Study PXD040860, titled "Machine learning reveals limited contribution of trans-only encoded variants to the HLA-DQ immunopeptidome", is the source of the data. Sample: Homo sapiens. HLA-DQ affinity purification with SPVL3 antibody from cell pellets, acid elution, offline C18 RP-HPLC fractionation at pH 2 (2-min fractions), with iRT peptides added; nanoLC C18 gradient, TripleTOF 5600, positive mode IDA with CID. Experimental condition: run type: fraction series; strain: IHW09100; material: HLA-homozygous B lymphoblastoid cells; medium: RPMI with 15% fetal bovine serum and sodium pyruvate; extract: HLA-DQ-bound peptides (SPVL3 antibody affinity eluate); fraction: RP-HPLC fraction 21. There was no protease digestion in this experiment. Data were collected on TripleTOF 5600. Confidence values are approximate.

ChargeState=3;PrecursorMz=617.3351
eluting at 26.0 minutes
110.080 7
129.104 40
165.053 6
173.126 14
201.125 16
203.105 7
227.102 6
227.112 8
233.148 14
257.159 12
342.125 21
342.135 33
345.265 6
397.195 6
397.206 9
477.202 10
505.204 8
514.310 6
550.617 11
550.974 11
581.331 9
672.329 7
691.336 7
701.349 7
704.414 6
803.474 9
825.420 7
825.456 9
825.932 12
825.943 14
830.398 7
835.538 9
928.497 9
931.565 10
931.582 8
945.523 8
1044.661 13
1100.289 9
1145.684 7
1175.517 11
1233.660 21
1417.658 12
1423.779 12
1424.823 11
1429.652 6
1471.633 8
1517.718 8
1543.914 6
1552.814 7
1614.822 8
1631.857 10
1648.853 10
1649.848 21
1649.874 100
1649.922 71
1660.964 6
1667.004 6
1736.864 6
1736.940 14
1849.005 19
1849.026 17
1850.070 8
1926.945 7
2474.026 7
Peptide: LSPEDYTLKVSQAGKTL, probability 0.99
Modified residues: none
Elemental formula: C82H136N20O28
Monoisotopic mass: 1848.9833 Da
Matched intensity: 39%
Cleavages seen: 11 of 16
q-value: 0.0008
Species: Homo sapiens
Precursor neutral mass: 1848.983 Da
Order taken from the database: D5-Y6, Q12-K15, T16-L17
Peak annotations: 233.148 (y2); 704.414 (y7); 803.474 (y8); 931.565 (y9); 1044.661 (y10); 1145.684 (y11); 1423.779 (y13); 1552.814 (y14); 1649.874 (y15); 825.456 (y15^2+); 1736.940 (y16); 201.125 (b2); 1233.660 (b11); 514.310 (y10-NH3^2+); 1631.857 (y15-H2O); 672.329 (b12-H2O^2+); 173.126 (a2); 257.159 (int. AGK); 342.135 (int. PED); 505.204 (int. PEDY)